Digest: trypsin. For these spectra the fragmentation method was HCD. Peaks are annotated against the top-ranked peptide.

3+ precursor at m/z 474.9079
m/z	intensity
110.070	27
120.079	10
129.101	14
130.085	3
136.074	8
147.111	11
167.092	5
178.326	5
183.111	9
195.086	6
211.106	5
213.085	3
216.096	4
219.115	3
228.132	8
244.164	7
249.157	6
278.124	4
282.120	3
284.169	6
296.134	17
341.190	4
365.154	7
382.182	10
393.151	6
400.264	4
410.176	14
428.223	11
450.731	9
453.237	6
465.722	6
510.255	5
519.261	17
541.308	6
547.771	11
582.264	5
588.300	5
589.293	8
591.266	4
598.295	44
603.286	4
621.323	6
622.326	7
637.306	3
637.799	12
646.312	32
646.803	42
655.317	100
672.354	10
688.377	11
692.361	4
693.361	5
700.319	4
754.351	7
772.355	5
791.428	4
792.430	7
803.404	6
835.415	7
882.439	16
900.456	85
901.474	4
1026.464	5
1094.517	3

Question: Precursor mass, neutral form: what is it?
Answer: Result 1421.702 Da; calc: (m/z − 1.00728) × 3.

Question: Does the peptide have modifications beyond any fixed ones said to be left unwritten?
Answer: No, none to report.

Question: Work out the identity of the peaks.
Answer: 147.111 -> y1 +K; 284.169 -> y2 +H; 341.190 -> y3 +G; 428.223 -> y4 +S; 541.308 -> y5 +I; 688.377 -> y6 +F; 803.404 -> y7 +D; 900.456 -> y8 +P; 450.731 -> y8²⁺; 519.261 -> y9²⁺ +H; 547.771 -> y10²⁺ +G; 598.295 -> y11²⁺ +T; 655.317 -> y12²⁺ +N; 228.132 -> b2 +IN; 129.101 -> y1-H2O; 130.085 -> y1-NH3; 882.439 -> y8-H2O; 510.255 -> y9-H2O²⁺; 589.293 -> y11-H2O²⁺; 646.312 -> y12-H2O²⁺; 646.803 -> y12-NH3²⁺; 211.106 -> b2-NH3; 603.286 -> b6-NH3; 167.092 -> int GH-CO; 195.086 -> int GH; 213.085 -> int PD; 216.096 -> int NT; 278.124 -> int TGH-H2O; 282.120 -> int SGH; 296.134 -> int TGH; 410.176 -> int NTGH; 110.070 -> Imm-H; 120.079 -> Imm-F

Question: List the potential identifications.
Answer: INTGHPDFISGHK - 99%

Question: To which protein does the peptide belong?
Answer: Vacuolar protein sorting-associated protein 1 (RHTO0S_07e05116g, A0A061AYZ0, Rhodotorula toruloides), residues 509 to 521; number of other genes with the same peptide: 2.